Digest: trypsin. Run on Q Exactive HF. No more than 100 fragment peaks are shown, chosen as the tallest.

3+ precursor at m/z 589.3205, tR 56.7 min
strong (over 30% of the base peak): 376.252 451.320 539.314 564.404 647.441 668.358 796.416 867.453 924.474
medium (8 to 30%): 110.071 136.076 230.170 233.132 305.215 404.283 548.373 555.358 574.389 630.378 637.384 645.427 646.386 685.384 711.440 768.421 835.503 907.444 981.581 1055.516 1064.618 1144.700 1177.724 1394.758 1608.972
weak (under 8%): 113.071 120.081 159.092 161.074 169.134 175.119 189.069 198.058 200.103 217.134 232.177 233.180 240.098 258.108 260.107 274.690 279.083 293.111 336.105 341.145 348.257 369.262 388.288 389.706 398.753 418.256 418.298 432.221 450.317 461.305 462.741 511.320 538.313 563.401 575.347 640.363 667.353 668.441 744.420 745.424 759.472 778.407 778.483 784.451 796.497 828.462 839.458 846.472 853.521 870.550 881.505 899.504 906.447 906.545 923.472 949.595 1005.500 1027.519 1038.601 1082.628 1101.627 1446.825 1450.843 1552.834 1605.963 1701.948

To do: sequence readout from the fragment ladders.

Precursor neutral mass is 1764.940 Da (m/z 589.3205, charge state 3+).

In the y series, reading runs from the C-terminus and begins at water plus a proton (19.018):
y1 451.320: +432.302 = K(+304.21)
y2 564.404: +113.084 = L/I
y3 711.440: +147.036 = M(+15.99)
y5 899.504: +188.064 = perhaps G + M, or S + T (order unknown)
Remaining mass between the last y ion and MH+: 866.44 = a gap of unknown composition

The b ions, taken from the N-terminus, build up from a proton (1.007):
b1 376.252: +375.245 = A with the terminal +304.21
b2 539.314: +163.062 = Y
b3 668.358: +129.044 = E
b4 796.416: +128.058 = Q
b5 867.453: +71.037 = A
b6 924.474: +57.021 = G
b7 1055.516: +131.042 = M
Gap from the last b ion to MH+ - H2O: 692.42 = a gap of unknown composition

Peptide matched to the spectrum: [+304.2071]-AYEQAGMM[+15.9949]LK[+304.2071], computed mass 1764.940 Da. The steps do not tell L from I, so the letters chosen there are not shown by the ladders.

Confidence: 0.99
Identified fragments: y1 +K[+304.2071] (451.320); y2 +L (564.404); y3 +M[+15.9949] (711.440); y5 +GM (899.504); b1 +[+304.2071]-A (376.252); b2 +Y (539.314); b3 +E (668.358); b4 +Q (796.416); b5 +A (867.453); b6 +G (924.474); b7 +M (1055.516); y3-CH4SO (647.441); y4-CH4SO (778.483); y5-CH4SO (835.503); y6-CH4SO (906.545); b4-H2O (778.407); b6-NH3 (907.444); a1 (348.257); a2 (511.320); a3 (640.363); a4 (768.421); a5 (839.458); a7 (1027.519); internal GM-CO (161.074); internal GM (189.069); internal QA (200.103); internal EQ-H2O (240.098); internal EQ (258.108); internal AGM (260.107); internal MM[+15.9949] (279.083); internal YE (293.111); internal GMM[+15.9949] (336.105); imm(Y) (136.076); intact tag (305.215)